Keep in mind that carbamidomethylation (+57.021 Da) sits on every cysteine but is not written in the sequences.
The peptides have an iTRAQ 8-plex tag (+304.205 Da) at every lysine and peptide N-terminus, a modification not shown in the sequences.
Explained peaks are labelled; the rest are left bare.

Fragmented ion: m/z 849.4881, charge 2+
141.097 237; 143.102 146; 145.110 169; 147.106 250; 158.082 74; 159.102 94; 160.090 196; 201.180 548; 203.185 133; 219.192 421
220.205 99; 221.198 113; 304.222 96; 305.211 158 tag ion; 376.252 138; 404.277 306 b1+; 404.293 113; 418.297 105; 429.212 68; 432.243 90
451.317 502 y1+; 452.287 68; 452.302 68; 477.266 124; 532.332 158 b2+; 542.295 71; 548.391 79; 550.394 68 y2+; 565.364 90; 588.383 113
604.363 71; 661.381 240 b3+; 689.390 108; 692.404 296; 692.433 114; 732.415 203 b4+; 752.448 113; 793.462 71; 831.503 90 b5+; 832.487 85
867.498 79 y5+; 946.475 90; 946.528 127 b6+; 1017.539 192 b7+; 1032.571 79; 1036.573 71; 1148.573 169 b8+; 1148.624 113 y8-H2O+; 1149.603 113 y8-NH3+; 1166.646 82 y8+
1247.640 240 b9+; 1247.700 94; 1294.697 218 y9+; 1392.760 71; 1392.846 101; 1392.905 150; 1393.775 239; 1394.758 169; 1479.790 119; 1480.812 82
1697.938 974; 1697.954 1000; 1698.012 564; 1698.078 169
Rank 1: VQEAVDAMVK
Assignment confidence: 0.99
Chemical formula: C60[13C]14H128N18[15N]2O22S
Cleavages seen: 9 of 9
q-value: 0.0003
Taxon: Mus musculus
Precursor neutral mass: 1696.962 Da

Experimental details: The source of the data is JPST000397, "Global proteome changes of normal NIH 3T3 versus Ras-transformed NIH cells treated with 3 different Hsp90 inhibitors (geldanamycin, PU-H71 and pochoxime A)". Organism(s): Mus musculus. Sample conditions: material: cultured fibroblast cells; time: 24 h treatment; medium: DMEM with 10% fetal bovine serum; mixed in run: normal NIH-3T3 and Ras-transformed NIH-3T3 cells treated with vehicle (DMSO), geldanamycin, PU-H71 or pochoxime A. Proteins were cut into peptides with trypsin. Data acquired on TripleTOF 5600.